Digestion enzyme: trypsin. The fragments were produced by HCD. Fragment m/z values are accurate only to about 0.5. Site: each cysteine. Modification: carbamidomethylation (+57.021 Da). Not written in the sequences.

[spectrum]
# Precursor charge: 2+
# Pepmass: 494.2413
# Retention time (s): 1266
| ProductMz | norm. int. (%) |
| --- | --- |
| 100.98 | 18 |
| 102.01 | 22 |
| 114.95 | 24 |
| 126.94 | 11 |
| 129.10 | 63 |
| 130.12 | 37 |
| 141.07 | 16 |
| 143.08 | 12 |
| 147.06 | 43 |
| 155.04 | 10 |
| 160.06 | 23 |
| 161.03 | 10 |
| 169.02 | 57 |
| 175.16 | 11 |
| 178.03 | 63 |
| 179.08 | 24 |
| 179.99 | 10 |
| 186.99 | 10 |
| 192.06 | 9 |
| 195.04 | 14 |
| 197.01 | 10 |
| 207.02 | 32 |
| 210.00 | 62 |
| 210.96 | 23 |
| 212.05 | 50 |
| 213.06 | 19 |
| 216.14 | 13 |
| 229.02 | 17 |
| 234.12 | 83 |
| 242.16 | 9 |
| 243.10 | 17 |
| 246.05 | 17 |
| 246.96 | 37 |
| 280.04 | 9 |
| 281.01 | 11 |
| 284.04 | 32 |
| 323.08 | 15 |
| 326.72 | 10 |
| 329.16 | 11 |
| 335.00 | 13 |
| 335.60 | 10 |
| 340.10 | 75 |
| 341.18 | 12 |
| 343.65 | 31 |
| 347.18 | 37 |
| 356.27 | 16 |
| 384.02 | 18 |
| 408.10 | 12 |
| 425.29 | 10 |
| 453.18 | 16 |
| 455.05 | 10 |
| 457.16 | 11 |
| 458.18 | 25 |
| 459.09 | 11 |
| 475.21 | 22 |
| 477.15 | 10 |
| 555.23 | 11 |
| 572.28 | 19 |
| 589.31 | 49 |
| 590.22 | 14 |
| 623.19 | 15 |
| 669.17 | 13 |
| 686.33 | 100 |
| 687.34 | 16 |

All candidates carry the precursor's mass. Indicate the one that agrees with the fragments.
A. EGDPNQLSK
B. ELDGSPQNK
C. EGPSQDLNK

Candidate A: EGDPNQLSK.

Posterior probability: 0.99
What each peak is: y1+ 147.06, y2+ 234.12, y3+ 347.18, y4+ 475.21, y5+ 589.31, y6+ 686.33, y6++ 343.65, b2+ 186.99, y1-H2O+ 129.10, y2-H2O+ 216.14, y3-H2O+ 329.16, y4-NH3+ 458.18, y5-NH3+ 572.28, b2-H2O+ 169.02, b3-H2O+ 284.04, b6-H2O+ 623.19, a1+ 102.01, y5+ M+1 590.22, y6+ M+1 687.34